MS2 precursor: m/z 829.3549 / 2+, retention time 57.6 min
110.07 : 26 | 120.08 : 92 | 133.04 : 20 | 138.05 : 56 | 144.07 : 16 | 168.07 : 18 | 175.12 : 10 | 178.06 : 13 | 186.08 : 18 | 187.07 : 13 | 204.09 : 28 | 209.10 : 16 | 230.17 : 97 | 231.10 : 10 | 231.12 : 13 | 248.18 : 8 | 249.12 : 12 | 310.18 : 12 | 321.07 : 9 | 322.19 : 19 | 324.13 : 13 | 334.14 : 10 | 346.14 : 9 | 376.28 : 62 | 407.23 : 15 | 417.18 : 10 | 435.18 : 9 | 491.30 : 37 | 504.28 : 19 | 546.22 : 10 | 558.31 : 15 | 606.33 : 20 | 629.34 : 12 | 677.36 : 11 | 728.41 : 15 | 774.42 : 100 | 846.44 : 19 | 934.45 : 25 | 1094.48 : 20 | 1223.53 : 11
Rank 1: ADFTEC(cam)C(cam)PADDK(tmt) (99%)
Modifications: carbamidomethylation on C6, carbamidomethylation on C7 and a TMT 6/10/11-plex tag on K12
Molecular formula: C65[13C]4H105N16[15N]O26S2
Precursor error: -0.6 ppm
Intensity explained: 61%
From protein: Albumin (ALB, P35747)
Residues the ladder does not order: A1-D2
Ions assigned:
imm(F) 120.08
imm(C(cam)) 133.04
b2 187.07
intact tag 230.17
int(TE) 231.10
int(FT) 249.12
int(C(cam)C(cam)) 321.07
b3 334.14
y1 376.28
b4-H2O 417.18
b4 435.18
y2 491.30
b5-H2O 546.22
y3 606.33
y4 677.36
y5 774.42
y6 934.45
y7 1094.48
y8 1223.53

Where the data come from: The biological source of the sample is Equus caballus. Recorded for this sample: material: saliva; mixed conditions: acute abdominal disease and healthy horses with pooled internal standard. The digesting enzyme was trypsin. Spectrometer: Q Exactive Plus.